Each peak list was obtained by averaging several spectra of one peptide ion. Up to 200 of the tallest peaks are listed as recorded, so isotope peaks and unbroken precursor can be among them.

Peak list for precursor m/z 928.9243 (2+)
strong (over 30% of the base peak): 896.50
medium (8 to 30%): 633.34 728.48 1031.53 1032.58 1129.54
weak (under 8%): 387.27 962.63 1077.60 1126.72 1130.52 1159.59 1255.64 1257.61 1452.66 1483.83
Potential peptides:
  IVEEEKS[Phospho]VTEEVEEK (prob. 85%)
  IVEEEKSVT[Phospho]EEVEEK (prob. 15%)
The fragments leave the site open.
Theoretical neutral mass: 1855.8340 Da
Share of listed intensity explained: 100%
Bonds covered: 5 of 14
Annotation, taking the likeliest candidate: 896.50 = b8-H3PO4, 1031.53 = y9-H3PO4, 1032.58 = y9-H3PO4 13C, 728.48 = b6, 633.34 = y5, 1129.54 = y9, 962.63 = y8, 387.27 = y3-H2O, 1452.66 = b12, 1126.72 = b10-H3PO4, 1159.59 = y10-H3PO4, 1077.60 = b9-H2O, 1255.64 = b11-H3PO4, 1257.61 = y10, 1130.52 = y9 13C, 1483.83 = b13-H3PO4

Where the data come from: Sampled organism(s): Plasmodium falciparum. The fragmentation method was CID. Fragment masses are of low resolution, good to about 0.5 m/z.